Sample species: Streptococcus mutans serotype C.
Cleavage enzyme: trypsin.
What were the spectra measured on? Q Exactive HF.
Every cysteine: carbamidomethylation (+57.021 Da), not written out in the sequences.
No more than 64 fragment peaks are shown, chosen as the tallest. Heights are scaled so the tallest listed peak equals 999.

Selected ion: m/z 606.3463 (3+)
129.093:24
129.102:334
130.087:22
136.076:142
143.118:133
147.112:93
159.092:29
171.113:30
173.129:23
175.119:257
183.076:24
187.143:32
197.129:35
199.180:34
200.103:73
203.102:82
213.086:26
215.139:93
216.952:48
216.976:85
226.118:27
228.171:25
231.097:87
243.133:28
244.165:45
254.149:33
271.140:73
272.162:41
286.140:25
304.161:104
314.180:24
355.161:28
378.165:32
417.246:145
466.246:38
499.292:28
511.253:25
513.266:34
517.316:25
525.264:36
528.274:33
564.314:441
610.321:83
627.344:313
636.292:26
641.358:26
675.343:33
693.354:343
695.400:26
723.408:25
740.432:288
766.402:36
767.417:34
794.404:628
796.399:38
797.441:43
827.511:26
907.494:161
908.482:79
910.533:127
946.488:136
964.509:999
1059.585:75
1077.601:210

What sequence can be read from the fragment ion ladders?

The precursor at m/z 606.3463 with charge 3+ has a neutral mass of 1816.017 Da.

We read the y series from the C-terminus, starting from water plus a proton (19.018):
y1 175.119: +156.101 = R
y2 304.161: +129.042 = E
y3 417.246: +113.085 = L/I
y4 564.314: +147.068 = F
y5 693.354: +129.040 = E
y6 794.404: +101.050 = T
y7 907.494: +113.090 = L/I
y8 964.509: +57.015 = G
y9 1077.601: +113.092 = L/I
Taking the last y ion from MH+ leaves 739.42 = a stretch that the mass alone does not identify

Start at 1.007 (a proton) and follow the b series from the N-terminus:
b2 228.171: +227.164 = a gap that could be K + V
b(n) 499.292: +271.121 = a gap that could be D + R
b(n) 627.344: +128.052 = Q
b(n) 740.432: +113.088 = L/I
b(n) 910.533: +170.101 = a gap that could be A + V, or G + L/I

Together the steps give [227.164][271.121]QLLGLTEFLER, with each open stretch written as its mass. I and L are not distinguished.

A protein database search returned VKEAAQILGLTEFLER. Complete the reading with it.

227.164 = VK (calculated 227.163)
271.121 = EAA (calculated 271.117)
Calculated mass 1816.009 Da; observed 1816.017 Da.

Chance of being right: 98%
Fragment assignments:
m/z 143.118: int LG-28
m/z 171.113: int LG
m/z 175.119: y1
m/z 187.143: int LT-28
m/z 197.129: int LT-18
m/z 200.103: int AQ
m/z 203.102: int TE-28
m/z 213.086: int TE-18
m/z 215.139: int LT
m/z 228.171: b2
m/z 231.097: int TE
m/z 243.133: int LE
m/z 254.149: int GLT-18
m/z 271.140: int AAQ
m/z 272.162: int GLT
m/z 304.161: y2
m/z 314.180: b6(2+)
m/z 378.165: int TEF
m/z 417.246: y3
m/z 499.292: b5
m/z 564.314: y4
m/z 610.321: b6-17
m/z 627.344: b6
m/z 675.343: y5-18
m/z 693.354: y5
m/z 695.400: y12(2+)
m/z 723.408: b7-17
m/z 740.432: b7
m/z 794.404: y6
m/z 907.494: y7
m/z 910.533: b9
m/z 946.488: y8-18
m/z 964.509: y8
m/z 1059.585: y9-18
m/z 1077.601: y9